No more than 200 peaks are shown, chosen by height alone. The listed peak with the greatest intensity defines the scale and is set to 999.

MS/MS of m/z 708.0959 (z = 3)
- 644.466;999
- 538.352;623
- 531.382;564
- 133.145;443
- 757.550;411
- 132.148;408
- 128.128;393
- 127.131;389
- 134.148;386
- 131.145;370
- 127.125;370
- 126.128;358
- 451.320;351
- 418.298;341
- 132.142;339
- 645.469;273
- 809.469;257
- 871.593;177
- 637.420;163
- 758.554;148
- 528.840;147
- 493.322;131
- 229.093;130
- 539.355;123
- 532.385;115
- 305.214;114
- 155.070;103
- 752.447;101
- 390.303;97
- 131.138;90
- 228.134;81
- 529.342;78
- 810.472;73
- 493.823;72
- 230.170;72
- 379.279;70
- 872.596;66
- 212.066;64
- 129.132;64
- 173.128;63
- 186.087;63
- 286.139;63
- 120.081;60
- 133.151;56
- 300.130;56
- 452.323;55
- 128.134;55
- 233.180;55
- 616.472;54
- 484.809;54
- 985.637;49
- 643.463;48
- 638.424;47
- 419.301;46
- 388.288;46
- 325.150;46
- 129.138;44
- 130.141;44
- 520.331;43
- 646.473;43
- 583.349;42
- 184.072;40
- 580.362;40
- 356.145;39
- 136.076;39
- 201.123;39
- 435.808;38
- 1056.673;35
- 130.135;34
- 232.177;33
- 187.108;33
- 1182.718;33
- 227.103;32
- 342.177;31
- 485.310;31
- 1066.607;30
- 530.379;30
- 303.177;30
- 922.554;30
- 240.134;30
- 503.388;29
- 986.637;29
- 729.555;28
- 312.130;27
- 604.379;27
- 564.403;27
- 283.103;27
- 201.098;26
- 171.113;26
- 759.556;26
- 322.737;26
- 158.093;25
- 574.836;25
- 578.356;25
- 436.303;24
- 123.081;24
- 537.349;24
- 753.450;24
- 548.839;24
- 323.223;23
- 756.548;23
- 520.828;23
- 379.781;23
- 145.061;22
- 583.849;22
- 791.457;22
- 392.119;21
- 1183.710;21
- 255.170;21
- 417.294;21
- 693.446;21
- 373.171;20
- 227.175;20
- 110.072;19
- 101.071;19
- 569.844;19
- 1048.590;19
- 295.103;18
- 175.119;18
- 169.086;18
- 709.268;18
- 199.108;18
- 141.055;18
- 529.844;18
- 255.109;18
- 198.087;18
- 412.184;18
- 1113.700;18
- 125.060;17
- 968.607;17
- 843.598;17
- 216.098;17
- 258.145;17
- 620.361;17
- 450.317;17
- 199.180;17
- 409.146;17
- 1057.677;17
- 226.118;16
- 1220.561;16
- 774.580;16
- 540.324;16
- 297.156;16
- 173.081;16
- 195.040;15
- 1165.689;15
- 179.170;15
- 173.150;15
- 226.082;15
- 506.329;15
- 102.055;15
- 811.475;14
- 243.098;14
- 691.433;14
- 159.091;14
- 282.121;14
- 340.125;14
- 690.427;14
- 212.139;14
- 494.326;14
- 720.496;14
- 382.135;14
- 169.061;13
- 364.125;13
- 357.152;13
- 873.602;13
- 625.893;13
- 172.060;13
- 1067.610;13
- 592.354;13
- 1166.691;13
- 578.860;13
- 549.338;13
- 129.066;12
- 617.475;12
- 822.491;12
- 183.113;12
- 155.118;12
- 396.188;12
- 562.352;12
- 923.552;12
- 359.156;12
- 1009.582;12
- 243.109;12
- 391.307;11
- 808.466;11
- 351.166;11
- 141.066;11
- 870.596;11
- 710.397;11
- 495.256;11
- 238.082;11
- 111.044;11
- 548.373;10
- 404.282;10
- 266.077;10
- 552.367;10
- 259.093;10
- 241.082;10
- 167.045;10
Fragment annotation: 451.320 is y1+; 538.352 is y2+; 637.420 is y3+; 752.447 is y4+; 809.469 is y5+; 922.554 is y6+; 1009.582 is y7+; 1066.607 is y8+; 418.298 is b1+; 531.382 is b2+; 644.466 is b3+; 757.550 is b4+; 871.593 is b5+; 985.637 is b6+; 1056.673 is b7+; 1113.700 is b8+; 791.457 is y5-H2O+; 1048.590 is y8-H2O+; 968.607 is b6-NH3+; 1182.718 is b9-H2O+; 390.303 is a1+; 503.388 is a2+; 616.472 is a3+; 729.555 is a4+; 843.598 is a5+; 101.071 is int AG-CO; 129.066 is int AG; 145.061 is int GS; 158.093 is int NA-CO; 171.113 is int LG; 173.128 is int SL-CO; 183.113 is int SL-H2O; 186.087 is int NA; 187.108 is int VS; 198.087 is int AGS-H2O; 199.180 is int LL-CO; 201.098 is int NN-CO; 201.123 is int SL; 216.098 is int AGS; 227.175 is int LL; 228.134 is int IN; 229.093 is int NN; 240.134 is int GSL-H2O; 243.109 is int NAG; 258.145 is int GSL; 286.139 is int LGD; 300.130 is int NNA; 342.177 is int INN; 357.152 is int NNAG; 359.156 is int GDVS; 373.171 is int SLGD; 305.214 is cleaved tag; 126.128 is reporter; 127.125 is reporter; 127.131 is reporter; 128.128 is reporter; 128.134 is reporter; 129.132 is reporter; 129.138 is reporter; 130.135 is reporter; 130.141 is reporter; 131.138 is reporter; 131.145 is reporter; 132.142 is reporter; 132.148 is reporter; 133.145 is reporter; 133.151 is reporter; 134.148 is reporter; 391.307 is a1+ iso1; 419.301 is b1+ iso1; 452.323 is y1+ iso1; 532.385 is b2+ iso1; 539.355 is y2+ iso1; 617.475 is a3+ iso1; 638.424 is y3+ iso1; 645.469 is b3+ iso1; 646.473 is b3+ iso2; 753.450 is y4+ iso1; 758.554 is b4+ iso1; 759.556 is b4+ iso2; 810.472 is y5+ iso1; 811.475 is y5+ iso2; 872.596 is b5+ iso1; 873.602 is b5+ iso2; 923.552 is y6+ iso1; 986.637 is b6+ iso1; 1057.677 is b7+ iso1; 1067.610 is y8+ iso1
Candidate: [TMTpro]-LLLINNAGSLGDVSK[TMTpro] (confidence 0.99)
Modifications: a TMTpro tag on the N-terminus and a TMTpro tag on K15
Elemental formula: C82[13C]14H166N20[15N]4O28
Calculated mass: 2121.2654 Da
Explained intensity: 78%
Backbone bonds with an ion: 14 of 14
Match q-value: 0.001
From protein: Sepiapterin reductase (SPR, P35270)
Protein positions: 95-109
Species: Homo sapiens
Neutral mass: 2121.266 Da
Residues whose order the peaks leave open: none

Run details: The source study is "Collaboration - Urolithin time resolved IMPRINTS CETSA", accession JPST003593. Organism(s): Homo sapiens. HEK293 cells treated, heat-challenged (IMPRINTS-CETSA), soluble proteins digested, TMT16-labelled, pooled and fractionated offline; fractions analysed by LC-MS/MS on a Q Exactive. Proteolysis: trypsin. Data were collected with HCD fragmentation on Q Exactive.